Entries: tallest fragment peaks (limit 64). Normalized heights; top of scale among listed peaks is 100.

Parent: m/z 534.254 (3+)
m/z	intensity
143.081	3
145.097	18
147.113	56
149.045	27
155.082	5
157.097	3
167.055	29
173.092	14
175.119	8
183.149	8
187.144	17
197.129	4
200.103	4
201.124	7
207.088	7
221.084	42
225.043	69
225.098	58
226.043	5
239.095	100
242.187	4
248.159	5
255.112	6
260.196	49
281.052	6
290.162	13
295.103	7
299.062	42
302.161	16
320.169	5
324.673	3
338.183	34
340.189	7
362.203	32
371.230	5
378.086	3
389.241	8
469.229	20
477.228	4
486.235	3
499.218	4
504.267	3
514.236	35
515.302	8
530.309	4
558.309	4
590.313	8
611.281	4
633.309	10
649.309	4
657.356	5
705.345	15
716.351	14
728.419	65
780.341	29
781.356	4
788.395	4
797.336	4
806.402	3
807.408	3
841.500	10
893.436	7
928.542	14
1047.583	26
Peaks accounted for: 147.113 (y1 +K) | 362.203 (y4 +AGS) | 477.228 (y5 +D) | 590.313 (y6 +I) | 705.345 (y7 +D) | 225.098 (b2 +SH) | 338.183 (b3 +L) | 611.281 (b6 +SAD) | 797.336 (b8 +AD) | 173.092 (y4-NH3²⁺) | 207.088 (b2-H2O) | 320.169 (b3-H2O)
Interpretation: SHLSADADVDIDAGSK 99%
Calculated mass: 1599.7376 Da
Intensity explained: 23%
Backbone bonds with an ion: 9 of 15
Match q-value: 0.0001
From protein: Nucleolar protein 14 (nol-14, Q9N3Q9)
Residues: 285-300
Taxon: Caenorhabditis elegans
Order not fixed by the main ion series: S1-H2, S4-D6, A7-D8, A13-S15

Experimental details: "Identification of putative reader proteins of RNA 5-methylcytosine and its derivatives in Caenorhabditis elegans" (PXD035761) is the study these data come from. Source species: Caenorhabditis elegans. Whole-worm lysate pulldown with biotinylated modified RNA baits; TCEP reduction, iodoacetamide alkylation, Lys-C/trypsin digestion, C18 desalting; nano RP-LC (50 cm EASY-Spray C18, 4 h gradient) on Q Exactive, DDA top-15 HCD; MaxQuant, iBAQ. Sample conditions: material: whole worm lysate, RNA bait pulldown; time: gravid adult; medium: NGM plates with E. coli HB101. Enzymatic digestion was performed using trypsin. Instrument for these spectra: Q Exactive. Processing: isotope clusters collapsed and converted to charge 1; other peaks left as measured.